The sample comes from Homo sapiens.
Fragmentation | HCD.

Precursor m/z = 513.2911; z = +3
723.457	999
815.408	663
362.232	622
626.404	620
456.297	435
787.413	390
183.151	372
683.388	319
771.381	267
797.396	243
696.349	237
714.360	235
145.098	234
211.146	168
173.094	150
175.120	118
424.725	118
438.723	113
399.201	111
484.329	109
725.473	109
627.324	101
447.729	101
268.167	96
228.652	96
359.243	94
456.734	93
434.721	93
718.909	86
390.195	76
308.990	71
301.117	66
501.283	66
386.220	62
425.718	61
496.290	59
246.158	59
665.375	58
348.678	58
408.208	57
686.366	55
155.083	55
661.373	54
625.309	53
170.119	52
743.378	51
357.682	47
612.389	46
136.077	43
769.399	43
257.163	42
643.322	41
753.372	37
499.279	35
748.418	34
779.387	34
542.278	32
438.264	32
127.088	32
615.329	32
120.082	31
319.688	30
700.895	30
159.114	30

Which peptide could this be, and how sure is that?
#1 TAGRPSGSTPLGPLAR	0.99

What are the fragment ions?
145.10 -> a(2); 155.08 -> b(2)-H2O; 173.09 -> b(2); 175.12 -> y(1); 183.15 -> internal PL-CO; 211.15 -> internal PL; 228.65 -> y(4)++; 246.16 -> y(2); 257.16 -> y(5)++; 268.17 -> internal PLG; 348.68 -> b(8)-H2O++; 357.68 -> b(8)++; 359.24 -> y(3); 362.23 -> y(7)++; 386.22 -> b(4); 399.20 -> b(9)-H2O++; 408.21 -> b(9)++; 447.73 -> b(10)-H2O++; 456.30 -> y(4); 456.73 -> b(10)++; 496.29 -> y(5)-NH3; 626.40 -> y(6); 627.32 -> b(7); 683.39 -> y(14)++; 686.37 -> a(8); 696.35 -> b(8)-H2O; 714.36 -> b(8); 718.91 -> y(15)++; 723.46 -> y(7); 787.41 -> a(9); 797.40 -> b(9)-H2O; 815.41 -> b(9)

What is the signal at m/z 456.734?
It is b(10)++ at m/z 456.734: the first 10 residues (TAGRPSGSTP), charge 2+.

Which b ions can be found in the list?
b2, b4, b7, b8, b9 and b10.

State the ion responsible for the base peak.
The peak at m/z 723.457 belongs to y(7), i.e. the last 7 residues (PLGPLAR), charge 1+.

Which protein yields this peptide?
AT-rich interactive domain-containing protein 3B (ARID3B, Q8IVW6), residues 56 to 71.